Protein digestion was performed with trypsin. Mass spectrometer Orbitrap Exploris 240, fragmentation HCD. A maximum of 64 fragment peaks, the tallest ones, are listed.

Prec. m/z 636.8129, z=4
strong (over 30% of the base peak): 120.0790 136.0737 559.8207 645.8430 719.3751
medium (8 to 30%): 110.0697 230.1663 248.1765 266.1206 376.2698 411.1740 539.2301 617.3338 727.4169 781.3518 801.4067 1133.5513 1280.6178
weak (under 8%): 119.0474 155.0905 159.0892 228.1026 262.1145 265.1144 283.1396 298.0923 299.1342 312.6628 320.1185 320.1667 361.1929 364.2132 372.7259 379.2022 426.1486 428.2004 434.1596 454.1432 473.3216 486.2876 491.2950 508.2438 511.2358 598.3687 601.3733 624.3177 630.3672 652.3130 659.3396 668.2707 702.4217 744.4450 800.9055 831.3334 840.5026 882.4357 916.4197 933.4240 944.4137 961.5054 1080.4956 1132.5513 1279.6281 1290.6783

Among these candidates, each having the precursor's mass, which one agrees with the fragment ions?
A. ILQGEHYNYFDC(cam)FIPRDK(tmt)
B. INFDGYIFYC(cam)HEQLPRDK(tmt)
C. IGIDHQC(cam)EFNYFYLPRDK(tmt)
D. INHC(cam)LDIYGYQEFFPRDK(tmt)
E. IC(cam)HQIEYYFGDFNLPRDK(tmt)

The peptide is IC(cam)HQIEYYFGDFNLPRDK(tmt) (E).

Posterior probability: 99%
Peaks accounted for: 376.27 (y1); 491.30 (y2); 744.45 (y4); 372.73 (y4++); 486.29 (y6++); 559.82 (y7++); 617.33 (y8++); 1290.68 (y9); 645.84 (y9++); 719.38 (y10++); 800.91 (y11++); 882.44 (y12++); 411.17 (b3); 539.23 (b4); 652.31 (b5); 781.35 (b6); 944.41 (b7); 630.37 (y3-NH3); 727.42 (y4-NH3); 364.21 (y4-NH3++); 840.50 (y5-NH3); 511.24 (a4); 624.32 (a5); 916.42 (a7); 262.11 (internal-FN); 266.12 (internal-HQ); 298.09 (internal-C(cam)H); 320.12 (internal-FGD); 379.20 (internal-HQI); 426.15 (internal-C(cam)HQ); 434.16 (internal-GDFN); 508.24 (internal-HQIE); 110.07 (immonium H); 120.08 (immonium F); 136.07 (immonium Y); 230.17 (tag ion); 801.41 (y11++ isotope)